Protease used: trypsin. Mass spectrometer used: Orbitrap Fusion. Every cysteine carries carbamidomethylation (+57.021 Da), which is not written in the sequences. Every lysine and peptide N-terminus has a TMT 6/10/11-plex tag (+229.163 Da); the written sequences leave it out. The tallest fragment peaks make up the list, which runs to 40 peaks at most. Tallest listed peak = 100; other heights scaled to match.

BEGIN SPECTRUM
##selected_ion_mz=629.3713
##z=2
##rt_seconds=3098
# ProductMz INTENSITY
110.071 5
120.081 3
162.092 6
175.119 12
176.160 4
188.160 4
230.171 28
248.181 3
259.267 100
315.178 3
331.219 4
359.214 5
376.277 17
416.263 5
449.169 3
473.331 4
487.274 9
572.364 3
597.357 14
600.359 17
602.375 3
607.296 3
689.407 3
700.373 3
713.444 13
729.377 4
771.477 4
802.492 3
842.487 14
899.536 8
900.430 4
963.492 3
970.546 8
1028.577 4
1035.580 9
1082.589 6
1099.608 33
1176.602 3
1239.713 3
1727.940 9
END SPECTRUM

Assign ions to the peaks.
175.119 = y1 | 416.263 = y3 | 771.477 = y6 | 899.536 = y7 | 359.214 = b1 | 487.274 = b2 | 600.359 = b3 | 713.444 = b4 | 842.487 = b5 | 970.546 = b6 | 331.219 = a1 | 572.364 = a3 | 230.171 = cleaved tag

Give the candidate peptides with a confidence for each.
EQLIEQIR, 0.99

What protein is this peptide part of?
Spore coat protein W (cotW, Q08310), residues 90 to 97.